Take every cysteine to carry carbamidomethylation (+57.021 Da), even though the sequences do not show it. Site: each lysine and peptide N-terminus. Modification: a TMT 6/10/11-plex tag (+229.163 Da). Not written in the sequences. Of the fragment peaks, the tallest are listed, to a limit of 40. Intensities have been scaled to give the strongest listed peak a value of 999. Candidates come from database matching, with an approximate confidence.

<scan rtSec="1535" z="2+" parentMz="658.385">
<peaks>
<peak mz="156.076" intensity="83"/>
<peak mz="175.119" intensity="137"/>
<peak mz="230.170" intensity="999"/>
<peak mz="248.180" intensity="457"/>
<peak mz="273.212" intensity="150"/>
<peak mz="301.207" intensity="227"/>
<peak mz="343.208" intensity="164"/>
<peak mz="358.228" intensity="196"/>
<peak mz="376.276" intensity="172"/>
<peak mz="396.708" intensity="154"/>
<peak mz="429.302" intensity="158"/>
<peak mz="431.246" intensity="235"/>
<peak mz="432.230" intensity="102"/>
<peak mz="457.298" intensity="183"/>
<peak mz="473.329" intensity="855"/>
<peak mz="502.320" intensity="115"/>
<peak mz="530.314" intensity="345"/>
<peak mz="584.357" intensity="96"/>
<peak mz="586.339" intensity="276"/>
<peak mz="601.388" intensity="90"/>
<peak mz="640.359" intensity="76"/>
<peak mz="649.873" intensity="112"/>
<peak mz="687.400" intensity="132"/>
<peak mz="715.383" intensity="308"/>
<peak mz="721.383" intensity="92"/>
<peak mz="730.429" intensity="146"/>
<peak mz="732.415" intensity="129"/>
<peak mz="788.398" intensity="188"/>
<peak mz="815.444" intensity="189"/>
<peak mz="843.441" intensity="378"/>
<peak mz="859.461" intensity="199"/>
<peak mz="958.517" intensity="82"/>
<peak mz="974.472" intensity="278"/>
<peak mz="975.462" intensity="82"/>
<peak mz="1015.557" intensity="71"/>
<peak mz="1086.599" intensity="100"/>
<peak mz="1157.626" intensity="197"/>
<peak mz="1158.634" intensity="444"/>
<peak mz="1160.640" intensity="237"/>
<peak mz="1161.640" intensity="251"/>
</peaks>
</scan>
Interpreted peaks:
- y1 +K, 376.28
- y2 +P, 473.33
- y3 +Q, 601.39
- y4 +E, 730.43
- y7 +GVE, 1015.56
- b1 +A, 301.21
- b2 +G, 358.23
- b3 +V, 457.30
- b4 +E, 586.34
- b5 +E, 715.38
- b6 +Q, 843.44
- y3-NH3, 584.36
- a1, 273.21
- a3, 429.30
- a6, 815.44
- precursor-NH3++, 649.87
- tag ion, 230.17
ID: AGVEEQPK [0.99]
Modifications: only the fixed ones
Chemical formula: C52[13C]8H100N12[15N]2O18
Theoretical neutral mass: 1314.7549 Da
Explained intensity: 52%
Observed mass: 1314.755 Da
Peptide ends: one end was not made by the enzyme
Stretches of unproven order: none

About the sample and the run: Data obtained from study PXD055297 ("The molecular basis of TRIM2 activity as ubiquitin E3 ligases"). Organisms in this study: Homo sapiens and Mus musculus. The sample: method: TMT isobaric labelling, high pH reversed-phase fractionation, nanoLC-MS/MS DDA; fraction: fraction 7. enzyme=trypsin. Fragmentation = HCD.